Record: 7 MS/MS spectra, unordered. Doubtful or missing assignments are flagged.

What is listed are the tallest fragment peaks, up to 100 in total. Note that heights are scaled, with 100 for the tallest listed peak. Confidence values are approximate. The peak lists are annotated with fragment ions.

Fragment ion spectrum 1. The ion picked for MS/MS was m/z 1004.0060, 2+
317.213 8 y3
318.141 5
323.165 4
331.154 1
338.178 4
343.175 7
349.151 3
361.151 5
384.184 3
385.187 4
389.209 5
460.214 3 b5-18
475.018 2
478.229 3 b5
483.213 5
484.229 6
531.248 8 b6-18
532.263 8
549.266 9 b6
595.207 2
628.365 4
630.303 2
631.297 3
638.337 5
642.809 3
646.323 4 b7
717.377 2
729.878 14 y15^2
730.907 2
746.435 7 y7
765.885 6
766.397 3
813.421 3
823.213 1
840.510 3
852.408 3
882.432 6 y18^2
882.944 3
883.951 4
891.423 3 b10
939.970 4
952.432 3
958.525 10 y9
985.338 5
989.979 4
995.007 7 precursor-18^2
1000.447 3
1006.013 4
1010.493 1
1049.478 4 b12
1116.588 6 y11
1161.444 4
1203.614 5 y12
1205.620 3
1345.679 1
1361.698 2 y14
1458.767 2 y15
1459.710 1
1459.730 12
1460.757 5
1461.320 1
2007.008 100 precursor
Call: GSVFSAPSASGTPN(+0.98)KETAGLK
Conf.: very likely
Other candidates: -
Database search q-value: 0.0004
From protein: Caldesmon 1 (Cald1, E9QA15)
Location: 694-714
Precursor neutral mass: 2005.997 Da
Order taken from the database: G1-V3, F4-S5, S8-A9, G11-T12, P13-N14, K15-A18, G19-K21

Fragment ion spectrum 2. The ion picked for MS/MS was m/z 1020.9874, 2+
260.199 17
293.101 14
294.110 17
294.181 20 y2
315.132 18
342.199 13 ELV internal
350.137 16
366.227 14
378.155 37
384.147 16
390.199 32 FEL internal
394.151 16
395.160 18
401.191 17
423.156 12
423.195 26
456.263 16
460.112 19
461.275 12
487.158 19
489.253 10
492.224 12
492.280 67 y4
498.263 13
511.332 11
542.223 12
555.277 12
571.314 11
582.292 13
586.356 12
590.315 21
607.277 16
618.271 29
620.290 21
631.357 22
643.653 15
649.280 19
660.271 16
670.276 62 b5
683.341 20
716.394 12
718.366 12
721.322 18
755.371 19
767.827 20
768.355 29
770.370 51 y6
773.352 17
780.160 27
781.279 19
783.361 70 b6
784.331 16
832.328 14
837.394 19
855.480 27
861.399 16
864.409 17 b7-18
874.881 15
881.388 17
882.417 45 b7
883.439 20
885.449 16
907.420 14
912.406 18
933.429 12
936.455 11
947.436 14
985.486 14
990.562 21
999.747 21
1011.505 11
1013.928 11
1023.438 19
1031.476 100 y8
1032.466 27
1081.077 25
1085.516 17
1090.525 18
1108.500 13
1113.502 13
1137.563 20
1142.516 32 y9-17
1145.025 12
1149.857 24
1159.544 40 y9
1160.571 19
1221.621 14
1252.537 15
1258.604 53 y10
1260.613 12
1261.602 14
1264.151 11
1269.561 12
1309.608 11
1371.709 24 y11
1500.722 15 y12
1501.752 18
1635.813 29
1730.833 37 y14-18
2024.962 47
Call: YETFELVQNFYDPTFK
Conf.: near certain
Other candidates: -
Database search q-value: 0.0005
From protein: N-acetylated-alpha-linked acidic dipeptidase 2 (Naalad2, Q9CZR2)
Location: 546-561
Precursor neutral mass: 2039.960 Da
Order taken from the database: Y1-F4, N9-F10, Y11-D12, P13-T14, F15-K16

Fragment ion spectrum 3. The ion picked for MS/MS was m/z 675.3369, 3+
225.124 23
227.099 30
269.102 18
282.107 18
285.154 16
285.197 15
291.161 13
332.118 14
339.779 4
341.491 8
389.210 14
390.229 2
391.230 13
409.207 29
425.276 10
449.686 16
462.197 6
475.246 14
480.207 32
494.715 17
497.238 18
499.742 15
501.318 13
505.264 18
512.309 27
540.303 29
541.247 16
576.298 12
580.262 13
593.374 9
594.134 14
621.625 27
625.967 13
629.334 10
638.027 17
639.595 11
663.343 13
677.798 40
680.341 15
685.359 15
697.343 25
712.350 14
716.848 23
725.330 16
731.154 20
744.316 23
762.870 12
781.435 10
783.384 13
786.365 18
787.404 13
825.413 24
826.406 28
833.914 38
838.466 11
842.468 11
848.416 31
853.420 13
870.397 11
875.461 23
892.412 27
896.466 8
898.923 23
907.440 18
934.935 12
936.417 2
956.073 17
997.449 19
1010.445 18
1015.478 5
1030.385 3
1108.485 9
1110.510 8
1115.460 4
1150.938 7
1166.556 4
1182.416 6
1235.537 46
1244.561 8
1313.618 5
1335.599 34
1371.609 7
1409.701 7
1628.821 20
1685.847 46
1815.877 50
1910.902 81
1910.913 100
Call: no reliable match
Precursor neutral mass: 2022.989 Da

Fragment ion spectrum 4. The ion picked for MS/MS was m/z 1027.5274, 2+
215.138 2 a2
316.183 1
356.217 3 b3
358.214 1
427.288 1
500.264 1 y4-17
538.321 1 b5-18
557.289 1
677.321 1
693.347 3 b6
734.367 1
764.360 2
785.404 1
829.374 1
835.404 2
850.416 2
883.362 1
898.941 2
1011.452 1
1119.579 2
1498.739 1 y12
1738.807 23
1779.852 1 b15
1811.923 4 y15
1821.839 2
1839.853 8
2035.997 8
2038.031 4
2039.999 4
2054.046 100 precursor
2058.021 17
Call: EIIVTDYTPQNLQELQK, carrying a sodium ion in place of a proton (+21.982 Da) at an undetermined site
Conf.: toss-up
Other candidates: -
Precursor neutral mass: 2053.040 Da

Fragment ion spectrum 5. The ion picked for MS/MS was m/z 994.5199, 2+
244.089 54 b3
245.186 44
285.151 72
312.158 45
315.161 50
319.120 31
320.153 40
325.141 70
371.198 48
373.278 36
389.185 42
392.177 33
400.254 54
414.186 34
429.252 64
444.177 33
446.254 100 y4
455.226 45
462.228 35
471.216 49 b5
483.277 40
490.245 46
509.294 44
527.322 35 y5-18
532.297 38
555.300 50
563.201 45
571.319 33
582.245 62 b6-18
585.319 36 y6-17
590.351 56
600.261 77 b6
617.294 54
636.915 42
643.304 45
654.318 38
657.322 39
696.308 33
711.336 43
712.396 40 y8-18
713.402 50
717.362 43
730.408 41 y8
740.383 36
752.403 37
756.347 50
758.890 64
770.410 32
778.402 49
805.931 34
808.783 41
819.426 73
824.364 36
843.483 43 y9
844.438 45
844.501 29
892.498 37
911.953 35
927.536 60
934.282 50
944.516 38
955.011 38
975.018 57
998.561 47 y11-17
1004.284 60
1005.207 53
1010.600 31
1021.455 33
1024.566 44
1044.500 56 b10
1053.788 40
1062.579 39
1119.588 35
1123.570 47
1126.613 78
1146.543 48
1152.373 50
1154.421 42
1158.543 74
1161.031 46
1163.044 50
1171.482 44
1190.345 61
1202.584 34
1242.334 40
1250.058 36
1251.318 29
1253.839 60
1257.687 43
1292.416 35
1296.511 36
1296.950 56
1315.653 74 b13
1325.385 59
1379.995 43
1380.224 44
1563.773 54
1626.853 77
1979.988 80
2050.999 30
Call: DAGVQEPIYATIGAGVVNTI
Conf.: likely
Other candidates: -
Precursor neutral mass: 1987.025 Da

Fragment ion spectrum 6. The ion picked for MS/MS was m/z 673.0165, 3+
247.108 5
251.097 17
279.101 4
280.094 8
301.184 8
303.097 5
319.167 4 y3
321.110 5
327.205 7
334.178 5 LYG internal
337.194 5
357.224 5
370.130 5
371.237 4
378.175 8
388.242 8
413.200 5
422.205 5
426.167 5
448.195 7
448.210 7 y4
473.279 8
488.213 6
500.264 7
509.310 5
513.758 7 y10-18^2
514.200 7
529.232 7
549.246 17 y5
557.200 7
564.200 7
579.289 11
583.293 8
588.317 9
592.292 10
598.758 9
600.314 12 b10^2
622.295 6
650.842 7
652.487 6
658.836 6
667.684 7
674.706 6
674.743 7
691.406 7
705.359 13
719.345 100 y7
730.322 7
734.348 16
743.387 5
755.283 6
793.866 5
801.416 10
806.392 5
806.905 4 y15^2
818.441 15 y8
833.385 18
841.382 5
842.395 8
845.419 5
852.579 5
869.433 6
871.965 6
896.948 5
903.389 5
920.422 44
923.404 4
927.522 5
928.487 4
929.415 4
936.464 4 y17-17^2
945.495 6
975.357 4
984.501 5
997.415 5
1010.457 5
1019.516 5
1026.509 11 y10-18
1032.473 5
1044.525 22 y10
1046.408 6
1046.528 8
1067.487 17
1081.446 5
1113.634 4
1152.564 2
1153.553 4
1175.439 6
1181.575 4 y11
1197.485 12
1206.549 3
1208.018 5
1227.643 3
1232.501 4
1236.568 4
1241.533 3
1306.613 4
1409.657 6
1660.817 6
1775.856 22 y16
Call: KLYGVQFHPEVGLTEN(+0.98)GK
Conf.: very likely
Other candidates: -
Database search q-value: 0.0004
From protein: GMP synthase [glutamine-hydrolyzing] (Gmps, Q3THK7)
Location: 183-200
Precursor neutral mass: 2016.028 Da
Order taken from the database: K1-L2, G4-F7, P9-E10, G12-L13, N16-K18

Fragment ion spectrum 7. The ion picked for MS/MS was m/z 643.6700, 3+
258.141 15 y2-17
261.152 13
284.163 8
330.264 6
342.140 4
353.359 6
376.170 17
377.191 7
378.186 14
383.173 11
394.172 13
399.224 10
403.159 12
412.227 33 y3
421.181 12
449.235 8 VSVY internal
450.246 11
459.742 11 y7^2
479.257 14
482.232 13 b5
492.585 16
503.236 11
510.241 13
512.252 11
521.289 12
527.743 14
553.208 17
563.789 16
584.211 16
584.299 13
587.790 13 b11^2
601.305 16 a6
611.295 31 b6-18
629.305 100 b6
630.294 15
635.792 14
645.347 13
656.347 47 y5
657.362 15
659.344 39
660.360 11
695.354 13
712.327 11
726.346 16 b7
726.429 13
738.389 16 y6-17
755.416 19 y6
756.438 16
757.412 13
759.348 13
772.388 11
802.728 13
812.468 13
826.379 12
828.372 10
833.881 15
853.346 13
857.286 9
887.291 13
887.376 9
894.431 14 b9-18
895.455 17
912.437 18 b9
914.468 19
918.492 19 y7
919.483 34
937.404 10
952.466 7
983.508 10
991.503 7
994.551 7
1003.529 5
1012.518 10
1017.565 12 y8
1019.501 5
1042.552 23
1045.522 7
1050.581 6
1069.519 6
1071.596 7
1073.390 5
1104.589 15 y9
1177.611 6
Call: VGSTHFPVSVYVMLHQK
Conf.: near certain
Other candidates: -
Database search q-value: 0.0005
From protein: Zona pellucida-binding protein 1 (Zpbp, Q62522)
Location: 63-79
Precursor neutral mass: 1927.988 Da
Order taken from the database: V1-H5, M13-L14, H15-K17

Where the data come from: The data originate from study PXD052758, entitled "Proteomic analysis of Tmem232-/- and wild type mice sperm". Sample species: Mus musculus. Digestion protease: trypsin. MS used: timsTOF Pro. Charge deconvolution was applied to those fragments whose charge was readable.